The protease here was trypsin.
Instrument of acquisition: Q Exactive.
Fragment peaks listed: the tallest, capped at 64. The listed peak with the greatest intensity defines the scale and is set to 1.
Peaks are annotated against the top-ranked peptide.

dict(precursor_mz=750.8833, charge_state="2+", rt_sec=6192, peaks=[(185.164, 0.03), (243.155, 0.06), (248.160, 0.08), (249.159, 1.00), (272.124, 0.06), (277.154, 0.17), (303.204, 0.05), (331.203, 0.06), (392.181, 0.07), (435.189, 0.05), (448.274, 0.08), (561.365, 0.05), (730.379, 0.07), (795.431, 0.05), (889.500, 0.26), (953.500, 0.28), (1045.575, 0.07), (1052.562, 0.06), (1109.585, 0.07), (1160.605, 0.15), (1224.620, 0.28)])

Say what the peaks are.
y2 248.16, y4 448.27, y5 561.37, y7 795.43, y9 953.50, y10 1052.56, y11 1109.59, y12 1224.62, b2 277.15, b3 392.18, y9-CH4SO 889.50, a2 249.16, int(DGV) 272.12, int(M(+15.99)SLS) 435.19

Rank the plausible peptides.
YIDGVGTM(+15.99)SLSITK, probability 0.99

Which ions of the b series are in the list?
b2 and b3.

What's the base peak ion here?
That's a2 at m/z 249.159, in other words the first 2 residues (YI), charge 1+, minus CO.

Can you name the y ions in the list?
y2, y4, y5, y7, y9, y10, y11 and y12.

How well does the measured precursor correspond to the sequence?
The theoretical value, m/z 750.8843, yields a relative error of -1.4 ppm.